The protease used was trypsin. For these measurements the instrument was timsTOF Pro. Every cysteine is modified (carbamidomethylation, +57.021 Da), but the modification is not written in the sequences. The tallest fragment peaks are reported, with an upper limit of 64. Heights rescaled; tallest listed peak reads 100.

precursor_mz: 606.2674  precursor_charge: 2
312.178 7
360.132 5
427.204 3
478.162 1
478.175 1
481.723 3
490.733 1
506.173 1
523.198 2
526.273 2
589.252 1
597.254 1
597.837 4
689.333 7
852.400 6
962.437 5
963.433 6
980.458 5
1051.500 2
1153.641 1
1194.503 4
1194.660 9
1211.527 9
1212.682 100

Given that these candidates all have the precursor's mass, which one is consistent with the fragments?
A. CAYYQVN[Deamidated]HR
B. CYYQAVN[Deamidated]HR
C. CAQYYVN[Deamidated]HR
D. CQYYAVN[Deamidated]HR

Selected: C, CAQYYVN[Deamidated]HR.

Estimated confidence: 0.99
Fragment assignments: y2 +HR at 312.178, y3 +N[Deamidated] at 427.204, y4 +V at 526.273, y5 +Y at 689.333, y6 +Y at 852.400, y7 +Q at 980.458, y7^2+ at 490.733, y8 +A at 1051.500, b3 +CAQ at 360.132, b4 +Y at 523.198, y7-17 at 963.433, b4-17 at 506.173, precursor at 1211.527